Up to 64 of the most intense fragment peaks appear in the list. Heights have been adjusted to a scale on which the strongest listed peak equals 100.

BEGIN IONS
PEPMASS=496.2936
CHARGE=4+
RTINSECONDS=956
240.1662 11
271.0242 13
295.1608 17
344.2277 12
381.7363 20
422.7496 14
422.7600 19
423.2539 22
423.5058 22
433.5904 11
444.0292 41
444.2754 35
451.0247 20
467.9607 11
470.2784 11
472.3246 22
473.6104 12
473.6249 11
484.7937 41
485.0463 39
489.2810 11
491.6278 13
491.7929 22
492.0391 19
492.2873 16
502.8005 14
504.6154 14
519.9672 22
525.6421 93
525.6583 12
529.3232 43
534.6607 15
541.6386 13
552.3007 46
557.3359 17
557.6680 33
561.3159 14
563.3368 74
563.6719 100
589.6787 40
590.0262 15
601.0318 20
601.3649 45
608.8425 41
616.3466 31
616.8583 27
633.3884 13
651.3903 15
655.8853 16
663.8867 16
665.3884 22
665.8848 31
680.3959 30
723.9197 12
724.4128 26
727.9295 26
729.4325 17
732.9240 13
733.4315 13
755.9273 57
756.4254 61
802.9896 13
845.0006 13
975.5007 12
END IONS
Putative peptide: SKKKPDELRNLHKLLY
P(correct): 0.98
Runners-up: -
PTMs: none | Chemical formula: C90H152N26O24 | From protein: Protein DEK (Dek, Q7TNV0) | Residues: 103-118 | Organism: Mus musculus | Observed mass: 1981.145 Da
Interpreted peaks: 295.1608 y2, 344.2277 b3, 433.5904 y10 3+, 472.3246 b4, 491.7929 precursor-H2O 4+, 492.0391 precursor-NH3 4+, 492.2873 precursor-NH3 4+ isotope, 525.6421 b13 3+, 563.3368 b14 3+, 563.6719 b14 3+ isotope, 589.6787 y14 3+, 601.0318 b15 3+, 723.9197 b12 2+, 755.9273 y12 2+, 756.4254 y12 2+ isotope

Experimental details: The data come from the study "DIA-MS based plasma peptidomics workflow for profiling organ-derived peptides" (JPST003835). organism=Mus musculus. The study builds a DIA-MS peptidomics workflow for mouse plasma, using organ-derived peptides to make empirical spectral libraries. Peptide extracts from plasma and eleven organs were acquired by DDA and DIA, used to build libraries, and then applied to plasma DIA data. Conditions of this sample: material: kidney; extract: endogenous peptide extract. No digest: the peptides were measured without adding a protease. Measured on timsTOF HT.